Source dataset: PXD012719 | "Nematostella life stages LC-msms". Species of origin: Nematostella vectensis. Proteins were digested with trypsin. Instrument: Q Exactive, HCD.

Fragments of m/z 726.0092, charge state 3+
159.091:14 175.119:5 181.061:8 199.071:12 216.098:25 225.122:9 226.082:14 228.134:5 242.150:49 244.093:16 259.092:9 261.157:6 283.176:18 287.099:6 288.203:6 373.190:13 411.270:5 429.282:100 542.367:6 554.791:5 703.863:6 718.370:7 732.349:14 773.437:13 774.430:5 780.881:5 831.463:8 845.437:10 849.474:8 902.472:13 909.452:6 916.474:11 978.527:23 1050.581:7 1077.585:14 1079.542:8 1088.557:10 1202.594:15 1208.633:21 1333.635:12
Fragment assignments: 429.282 y4, 216.098 a2, 283.176 int(PGK), 244.093 b2, 1202.594 y10, 159.091 imm. W, 226.082 b2-H2O, 773.437 y7, 902.472 y8, 1333.635 y11, 1088.557 y9, 542.367 y5, 909.452 y16++, 780.881 y13++, 228.134 int(LN), 411.270 y4-H2O
First choice: NEDGSLNLMNWEC[Carbamidomethyl]AIPGKK
Posterior probability: 99%
Formula: C92H146N26O31S2
Calculated mass: 2175.0089 Da
Precursor error: -1.4 ppm
Share of listed intensity explained: 51%
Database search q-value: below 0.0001
Species: Nematostella vectensis
Measured neutral mass: 2175.006 Da
Order not fixed by the main ion series: N1-E2, G4-L6, N7-L8, C13-A14, P16-K19